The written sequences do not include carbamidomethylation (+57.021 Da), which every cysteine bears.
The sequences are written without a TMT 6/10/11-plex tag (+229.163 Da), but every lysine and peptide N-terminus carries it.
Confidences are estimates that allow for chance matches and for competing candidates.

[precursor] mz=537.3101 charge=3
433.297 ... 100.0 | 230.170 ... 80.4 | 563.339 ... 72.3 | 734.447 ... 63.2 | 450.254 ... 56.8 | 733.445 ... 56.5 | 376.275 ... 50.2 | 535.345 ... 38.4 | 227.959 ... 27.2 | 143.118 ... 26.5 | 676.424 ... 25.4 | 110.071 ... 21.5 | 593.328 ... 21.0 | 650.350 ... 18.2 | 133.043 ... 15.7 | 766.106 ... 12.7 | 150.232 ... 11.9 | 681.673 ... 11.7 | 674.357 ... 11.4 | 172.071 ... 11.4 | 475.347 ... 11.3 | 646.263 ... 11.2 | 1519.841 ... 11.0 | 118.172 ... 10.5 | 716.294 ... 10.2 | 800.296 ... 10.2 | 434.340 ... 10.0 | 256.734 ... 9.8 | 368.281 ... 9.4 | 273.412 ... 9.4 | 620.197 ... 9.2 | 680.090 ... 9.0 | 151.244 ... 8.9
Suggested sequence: YGLIGLNGCGK (very high)
Modifications: only the fixed ones | Molecular formula: C66[13C]8H122N16[15N]2O19S | Theoretical neutral mass: 1608.9063 Da | Share of listed intensity explained: 63% | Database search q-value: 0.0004 | Precursor neutral mass: 1608.908 Da
What each peak is: 376.275 -> y1 +K; 433.297 -> y2 +G; 593.328 -> y3 +C; 650.350 -> y4 +G; 450.254 -> b2 +YG; 563.339 -> b3 +L; 676.424 -> b4 +I; 733.445 -> b5 +G; 535.345 -> a3; 172.071 -> int. NG; 133.043 -> immonium C(cam); 230.170 -> tag ion

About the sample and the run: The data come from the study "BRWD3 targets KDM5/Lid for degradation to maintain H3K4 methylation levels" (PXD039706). Sampled organism(s): Drosophila melanogaster. Conditions of this sample: material: embryos; time: 18-24 h after egg laying; extract: anti-HA immunoprecipitation; mixed conditions: BRWD3-HA IP and Oregon-R control IP, 3 replicates each. Proteolytic enzyme: trypsin. Fragmentation was carried out by HCD, with Orbitrap Fusion as the instrument.